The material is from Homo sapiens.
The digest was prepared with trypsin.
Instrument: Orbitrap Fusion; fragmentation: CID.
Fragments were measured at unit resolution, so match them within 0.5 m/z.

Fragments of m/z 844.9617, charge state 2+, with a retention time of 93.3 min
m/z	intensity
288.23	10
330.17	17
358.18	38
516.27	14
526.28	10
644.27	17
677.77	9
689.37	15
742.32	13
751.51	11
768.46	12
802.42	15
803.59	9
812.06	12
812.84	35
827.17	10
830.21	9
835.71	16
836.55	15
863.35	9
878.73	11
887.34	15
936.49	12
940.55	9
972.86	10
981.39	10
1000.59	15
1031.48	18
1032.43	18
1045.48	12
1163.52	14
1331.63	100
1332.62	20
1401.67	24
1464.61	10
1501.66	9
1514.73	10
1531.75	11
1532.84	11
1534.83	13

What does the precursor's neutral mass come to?
With 1.00728 as the proton mass, (m/z − 1.00728) × 2 = 1687.909 Da.

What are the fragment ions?
288.23 is y2 | 330.17 is a1 | 358.18 is b1 | 526.28 is b3 | 644.27 is y5 | 689.37 is b4 | 802.42 is b5 | 803.59 is b5 M+1 | 835.71 is precursor-H2O^2 | 887.34 is y8 | 1000.59 is y9 | 1045.48 is b8 | 1163.52 is y10 | 1331.63 is y12 | 1332.62 is y12 M+1 | 1401.67 is b11 | 1514.73 is b12

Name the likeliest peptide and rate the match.
[TMT6plex]-QPAYLGGENLELR
Reliability: 0.99

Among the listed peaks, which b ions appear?
b1, b3, b4, b5, b8, b11 and b12.

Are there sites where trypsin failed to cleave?
None.